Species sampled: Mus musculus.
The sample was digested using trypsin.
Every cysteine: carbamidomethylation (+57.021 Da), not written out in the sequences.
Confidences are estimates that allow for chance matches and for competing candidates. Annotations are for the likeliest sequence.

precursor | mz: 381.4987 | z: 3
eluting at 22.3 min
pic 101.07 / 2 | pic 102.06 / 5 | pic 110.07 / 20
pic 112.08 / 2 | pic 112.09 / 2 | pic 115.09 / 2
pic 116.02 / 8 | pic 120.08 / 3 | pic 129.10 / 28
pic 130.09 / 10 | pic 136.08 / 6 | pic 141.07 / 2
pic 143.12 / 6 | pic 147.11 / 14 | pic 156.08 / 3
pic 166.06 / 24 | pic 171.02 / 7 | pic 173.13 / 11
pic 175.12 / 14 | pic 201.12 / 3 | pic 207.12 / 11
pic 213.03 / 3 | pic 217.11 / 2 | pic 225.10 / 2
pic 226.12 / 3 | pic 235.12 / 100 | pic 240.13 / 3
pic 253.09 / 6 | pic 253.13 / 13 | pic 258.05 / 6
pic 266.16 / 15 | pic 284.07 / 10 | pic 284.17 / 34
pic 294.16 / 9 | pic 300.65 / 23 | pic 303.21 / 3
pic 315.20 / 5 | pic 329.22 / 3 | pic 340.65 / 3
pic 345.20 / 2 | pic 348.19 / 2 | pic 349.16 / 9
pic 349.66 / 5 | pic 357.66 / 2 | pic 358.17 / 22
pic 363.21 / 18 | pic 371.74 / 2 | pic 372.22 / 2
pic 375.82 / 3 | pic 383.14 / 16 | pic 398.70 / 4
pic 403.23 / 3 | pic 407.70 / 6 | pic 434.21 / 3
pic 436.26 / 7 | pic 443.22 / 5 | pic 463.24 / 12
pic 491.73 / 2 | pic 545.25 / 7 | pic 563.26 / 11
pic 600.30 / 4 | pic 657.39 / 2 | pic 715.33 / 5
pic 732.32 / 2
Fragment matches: 175.12 = y1 +R | 303.21 = y2 +K | 463.24 = y3 +C | 600.30 = y4 +H | 300.65 = y4(2+) | 715.33 = y5 +D | 358.17 = y5(2+) | 407.70 = y6(2+) +V | 443.22 = y7(2+) +A | 491.73 = y8(2+) +N[-17.0265] | 258.05 = b2 +CN[-17.0265] | 349.16 = y5-H2O(2+) | 349.66 = y5-NH3(2+) | 398.70 = y6-H2O(2+) | 434.21 = y7-H2O(2+) | 375.82 = prec-NH3(3+) | 110.07 = H immonium | 112.09 = R-NH3 immonium
Top candidate: CN[-17.0265]AVDHCKR, probability 0.90
Elemental formula: C44H71N17O15S2; Precursor mass error: -1.2 ppm; Matched intensity: 25%; Cleavages seen: 8 of 8; Neutral mass: 1141.474 Da; Residues whose order the peaks leave open: none